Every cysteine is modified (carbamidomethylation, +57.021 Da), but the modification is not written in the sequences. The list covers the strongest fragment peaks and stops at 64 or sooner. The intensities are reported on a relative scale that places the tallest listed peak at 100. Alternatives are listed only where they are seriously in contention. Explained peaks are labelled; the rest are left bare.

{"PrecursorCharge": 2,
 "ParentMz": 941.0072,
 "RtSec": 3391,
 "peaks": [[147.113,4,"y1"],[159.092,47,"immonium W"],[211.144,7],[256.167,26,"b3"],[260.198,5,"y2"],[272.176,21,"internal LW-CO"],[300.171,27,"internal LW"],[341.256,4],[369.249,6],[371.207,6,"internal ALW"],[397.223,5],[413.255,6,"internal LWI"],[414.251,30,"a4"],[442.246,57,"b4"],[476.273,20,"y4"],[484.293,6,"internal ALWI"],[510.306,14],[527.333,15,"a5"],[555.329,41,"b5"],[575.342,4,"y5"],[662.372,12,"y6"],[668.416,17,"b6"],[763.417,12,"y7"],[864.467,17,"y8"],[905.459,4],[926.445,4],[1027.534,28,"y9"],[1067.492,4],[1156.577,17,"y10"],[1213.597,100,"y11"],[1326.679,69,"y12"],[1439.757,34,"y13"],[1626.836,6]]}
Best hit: AALWILGEYTTSVTDIK
Probability: 99%
Next best: none close
Theoretical neutral mass: 1879.9931 Da | Precursor mass error: +3.6 ppm | Explained intensity: 92% | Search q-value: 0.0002

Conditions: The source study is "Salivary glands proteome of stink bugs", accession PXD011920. Salivary glands of four mature females per species dissected, sonicated in extraction buffer, centrifuged; reduced, alkylated, 2D Clean-Up Kit, in-solution trypsin digestion; nanoLC-ESI Q Exactive Plus, positive mode. Sample details: material: salivary glands (mature females); extract: soluble protein, trypsin digest. Digestion was done with trypsin. Instrument = Q Exactive Plus.